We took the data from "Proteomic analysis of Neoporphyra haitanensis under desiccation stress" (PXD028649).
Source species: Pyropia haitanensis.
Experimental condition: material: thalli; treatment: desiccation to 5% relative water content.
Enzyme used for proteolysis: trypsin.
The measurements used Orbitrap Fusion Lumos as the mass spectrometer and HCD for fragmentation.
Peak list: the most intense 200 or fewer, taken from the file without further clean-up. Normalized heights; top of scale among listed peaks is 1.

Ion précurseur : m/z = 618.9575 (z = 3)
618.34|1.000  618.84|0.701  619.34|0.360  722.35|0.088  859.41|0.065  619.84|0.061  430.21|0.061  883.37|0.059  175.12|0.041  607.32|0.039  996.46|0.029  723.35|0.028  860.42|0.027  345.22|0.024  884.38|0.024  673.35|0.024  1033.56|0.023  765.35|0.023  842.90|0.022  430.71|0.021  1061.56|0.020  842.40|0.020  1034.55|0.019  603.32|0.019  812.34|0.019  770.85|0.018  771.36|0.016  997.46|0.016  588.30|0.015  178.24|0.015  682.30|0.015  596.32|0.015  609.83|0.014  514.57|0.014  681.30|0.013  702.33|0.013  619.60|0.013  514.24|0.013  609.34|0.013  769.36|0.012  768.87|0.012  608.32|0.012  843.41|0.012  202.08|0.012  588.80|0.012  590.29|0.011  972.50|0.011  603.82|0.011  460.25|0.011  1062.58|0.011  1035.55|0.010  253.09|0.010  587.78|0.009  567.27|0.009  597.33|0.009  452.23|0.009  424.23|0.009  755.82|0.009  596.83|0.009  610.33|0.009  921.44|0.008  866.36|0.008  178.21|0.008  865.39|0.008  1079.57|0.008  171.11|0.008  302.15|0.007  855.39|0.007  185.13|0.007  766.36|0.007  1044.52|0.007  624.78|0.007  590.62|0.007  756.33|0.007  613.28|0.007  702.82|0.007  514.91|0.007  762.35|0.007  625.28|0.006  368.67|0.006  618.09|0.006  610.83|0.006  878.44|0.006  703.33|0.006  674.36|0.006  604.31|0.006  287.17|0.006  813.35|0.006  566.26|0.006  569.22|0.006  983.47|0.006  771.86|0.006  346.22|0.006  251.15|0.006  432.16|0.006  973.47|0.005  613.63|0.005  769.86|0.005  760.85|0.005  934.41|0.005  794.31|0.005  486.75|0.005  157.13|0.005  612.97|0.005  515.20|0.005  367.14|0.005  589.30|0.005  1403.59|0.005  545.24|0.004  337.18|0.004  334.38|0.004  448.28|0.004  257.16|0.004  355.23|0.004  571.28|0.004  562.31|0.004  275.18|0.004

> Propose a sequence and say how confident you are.
SGGLHNDMAIHDFDVAR
Certainty: secure

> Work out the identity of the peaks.
175.12 y1 | 345.22 y3 | 460.25 y4 | 607.32 y5 | 722.35 y6 | 859.41 y7 | 430.21 y7^2+ | 972.50 y8 | 486.75 y8^2+ | 587.78 y10^2+ | 702.33 y12^2+ | 770.85 y13^2+ | 202.08 b3 | 452.23 b5 | 566.26 b6 | 681.30 b7 | 812.34 b8 | 883.37 b9 | 996.46 b10 | 567.27 b11^2+ | 624.78 b12^2+ | 755.82 b14^2+ | 590.29 y5-NH3 | 762.35 y13-NH3^2+ | 866.36 b9-NH3 | 424.23 a5 | 613.28 precursor-NH3^3+ | 157.13 internal AI-CO | 171.11 internal GL | 185.13 internal AI | 251.15 internal LH | 253.09 internal HD | 432.16 internal NDMA | 430.71 y7^2+ M+1 | 608.32 y5 M+1 | 625.28 b12^2+ M+1 | 771.36 y13^2+ M+1 | 771.86 y13^2+ M+2 | 813.35 b8 M+1 | 860.42 y7 M+1 | 884.38 b9 M+1 | 997.46 b10 M+1

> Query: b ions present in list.
b3, b5, b6, b7, b8, b9, b10, b11, b12 and b14.

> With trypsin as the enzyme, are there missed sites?
Zero missed sites.

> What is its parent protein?
Uncharacterized protein (I4F81_006538, A0ACC3C123, Pyropia yezoensis), residues 191 to 207.